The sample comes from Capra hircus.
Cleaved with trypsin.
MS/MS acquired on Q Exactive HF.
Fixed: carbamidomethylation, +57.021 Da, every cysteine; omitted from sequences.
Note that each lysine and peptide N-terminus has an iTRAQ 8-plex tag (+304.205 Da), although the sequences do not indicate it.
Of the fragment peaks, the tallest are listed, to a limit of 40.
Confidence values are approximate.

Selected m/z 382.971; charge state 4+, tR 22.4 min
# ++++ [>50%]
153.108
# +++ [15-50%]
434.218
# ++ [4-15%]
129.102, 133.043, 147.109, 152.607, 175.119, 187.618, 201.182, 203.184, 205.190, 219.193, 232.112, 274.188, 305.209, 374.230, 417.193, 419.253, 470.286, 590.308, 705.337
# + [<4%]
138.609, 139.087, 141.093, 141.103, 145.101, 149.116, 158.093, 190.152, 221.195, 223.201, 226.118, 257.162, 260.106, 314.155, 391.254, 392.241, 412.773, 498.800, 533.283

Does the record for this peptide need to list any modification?
Negative.

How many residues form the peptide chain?
Residues: 8.

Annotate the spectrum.
ion	m/z
y3	434.22
y1	175.12
y5	590.31
imm(C(cam))	133.04
y6	705.34
y2	274.19
y3-NH3	417.19
b3++	470.29
b1	392.24
y1-NH3	158.09
b4++	498.80
y4	533.28
y2-NH3	257.16
b2++	412.77

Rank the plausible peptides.
SKDGVCVR, near certain, 99%

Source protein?
Aminopeptidase (NPEPPS, A0A452FQK2), residues 262 to 269 (shared; other genes: 2).

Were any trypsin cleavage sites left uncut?
After K2; 1 in total.

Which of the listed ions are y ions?
y1, y2, y3, y4, y5 and y6.

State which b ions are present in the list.
b1, b2, b3 and b4.